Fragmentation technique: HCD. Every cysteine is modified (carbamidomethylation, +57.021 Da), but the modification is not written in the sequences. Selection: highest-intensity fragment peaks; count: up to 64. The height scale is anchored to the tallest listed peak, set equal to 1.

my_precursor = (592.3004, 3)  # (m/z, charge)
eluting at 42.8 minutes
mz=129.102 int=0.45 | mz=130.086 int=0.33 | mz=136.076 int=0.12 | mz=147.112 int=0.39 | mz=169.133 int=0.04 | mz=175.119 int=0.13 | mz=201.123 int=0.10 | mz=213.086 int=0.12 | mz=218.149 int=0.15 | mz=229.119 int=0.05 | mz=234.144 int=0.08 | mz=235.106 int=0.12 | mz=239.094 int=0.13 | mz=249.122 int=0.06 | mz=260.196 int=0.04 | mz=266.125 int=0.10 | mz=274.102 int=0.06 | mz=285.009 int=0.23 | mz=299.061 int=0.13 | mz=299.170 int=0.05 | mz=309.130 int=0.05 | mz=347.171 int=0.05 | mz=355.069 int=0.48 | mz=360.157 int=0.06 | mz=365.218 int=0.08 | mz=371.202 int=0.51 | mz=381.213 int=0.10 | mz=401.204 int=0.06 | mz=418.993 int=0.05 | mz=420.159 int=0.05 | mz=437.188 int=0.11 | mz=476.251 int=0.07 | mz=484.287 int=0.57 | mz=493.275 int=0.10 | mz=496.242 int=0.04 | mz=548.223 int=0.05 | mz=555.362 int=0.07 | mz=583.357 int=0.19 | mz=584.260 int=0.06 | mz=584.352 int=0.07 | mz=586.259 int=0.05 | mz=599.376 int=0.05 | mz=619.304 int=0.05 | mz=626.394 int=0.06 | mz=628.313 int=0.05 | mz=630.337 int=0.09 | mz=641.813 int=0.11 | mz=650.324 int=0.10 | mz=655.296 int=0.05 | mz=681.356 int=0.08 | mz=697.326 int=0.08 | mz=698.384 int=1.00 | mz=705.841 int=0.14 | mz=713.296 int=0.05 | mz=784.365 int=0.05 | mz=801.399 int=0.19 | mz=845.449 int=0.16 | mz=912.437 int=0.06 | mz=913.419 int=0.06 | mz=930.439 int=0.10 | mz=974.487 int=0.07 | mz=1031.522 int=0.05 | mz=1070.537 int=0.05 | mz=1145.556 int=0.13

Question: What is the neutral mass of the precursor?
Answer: Taking the proton mass 1.00728 off the m/z and then multiplying by 3 gives 1773.879 Da.

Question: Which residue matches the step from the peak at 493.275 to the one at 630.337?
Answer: They sit 137.062 apart, and that matches histidine (H) (residue mass 137.059).

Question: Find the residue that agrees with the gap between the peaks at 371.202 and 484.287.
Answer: The interval measures 113.085 and matches leucine or isoleucine (L/I), residue mass 113.084.

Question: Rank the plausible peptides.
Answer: RVDLVDFEGNHQFAK
Confidence: 99%
Alternative assignments: nothing close

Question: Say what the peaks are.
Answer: 129.10 y1-H2O, 130.09 y1-NH3, 147.11 y1, 201.12 y2-NH3, 218.15 y2, 229.12 int(DL), 266.13 int(HQ), 309.13 int(GNH), 347.17 int(QFA), 365.22 y3, 371.20 b3, 401.20 y7^2, 437.19 int(GNHQ), 476.25 y4-NH3, 484.29 b4, 493.28 y4, 555.36 a5, 583.36 b5, 630.34 y5, 641.81 b11^2, 681.36 b6-NH3, 697.33 b12-NH3^2, 698.38 b6, 705.84 b12^2, 784.37 y7-NH3, 801.40 y7, 845.45 b7, 912.44 y8-H2O, 913.42 y8-NH3, 930.44 y8, 974.49 b8, 1031.52 b9, 1145.56 b10

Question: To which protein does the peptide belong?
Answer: Ficolin-1 (FCN1, O00602), residues 205 to 219.